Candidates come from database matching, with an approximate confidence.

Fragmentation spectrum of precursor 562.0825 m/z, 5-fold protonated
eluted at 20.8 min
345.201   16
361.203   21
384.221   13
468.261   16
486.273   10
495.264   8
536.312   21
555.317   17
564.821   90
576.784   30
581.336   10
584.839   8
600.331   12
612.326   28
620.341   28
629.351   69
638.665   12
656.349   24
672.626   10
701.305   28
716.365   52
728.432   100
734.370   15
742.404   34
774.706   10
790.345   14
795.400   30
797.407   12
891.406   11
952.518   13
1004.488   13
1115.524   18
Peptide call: EIEISRLESC[+57.0215]GTC[+71.0371]EGSGAKPGTKPTK, 0.40
Neutral mass: 2805.376 Da
Assignments: 728.432 -> y7+; 536.312 -> y11++; 564.821 -> y12++; 716.365 -> y14++; 795.400 -> y16++; 774.706 -> y22+++; 620.341 -> y13-H2O++; 952.518 -> b8-H2O+; 384.221 -> KPGT internal

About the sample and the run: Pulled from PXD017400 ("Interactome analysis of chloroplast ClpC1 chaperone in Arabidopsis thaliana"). The sample originates from Arabidopsis thaliana. Sample details: material: rosette leaf, StrepTactin affinity eluate. The proteins underwent trypsin digestion. Acquisition was done on Q Exactive.